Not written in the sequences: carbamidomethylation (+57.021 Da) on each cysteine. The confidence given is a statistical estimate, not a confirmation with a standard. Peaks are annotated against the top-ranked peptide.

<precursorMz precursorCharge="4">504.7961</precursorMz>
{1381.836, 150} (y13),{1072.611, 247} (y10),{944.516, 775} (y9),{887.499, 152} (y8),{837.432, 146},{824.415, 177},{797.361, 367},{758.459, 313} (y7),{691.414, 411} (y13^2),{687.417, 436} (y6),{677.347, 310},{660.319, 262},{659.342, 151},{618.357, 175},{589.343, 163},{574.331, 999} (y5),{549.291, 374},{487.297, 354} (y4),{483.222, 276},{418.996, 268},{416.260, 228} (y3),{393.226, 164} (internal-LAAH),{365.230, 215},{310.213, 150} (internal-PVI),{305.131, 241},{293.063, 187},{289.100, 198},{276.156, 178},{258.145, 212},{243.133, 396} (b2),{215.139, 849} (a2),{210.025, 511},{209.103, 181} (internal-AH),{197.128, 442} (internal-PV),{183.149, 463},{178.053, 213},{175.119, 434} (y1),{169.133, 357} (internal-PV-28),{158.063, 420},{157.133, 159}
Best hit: LELAAHPVIKGEALSALQR
Assignment confidence: firm
Mods: none
Monoisotopic mass: 2015.1528 Da
Precursor error: +1.3 ppm
Intensity explained: 55%
Cleavages seen: 11 of 18
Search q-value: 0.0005
From protein: Sulfhydryl oxidase (LOC106584316, A0A1S3PBL0)
Measured neutral mass: 2015.155 Da
Order not fixed by the main ion series: L1-E2, L3-H6, P7-I9, L17-Q18

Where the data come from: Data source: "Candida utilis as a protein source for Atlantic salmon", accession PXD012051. Organism: Salmo salar. Enzyme: trypsin. Analysis was carried out on Q Exactive.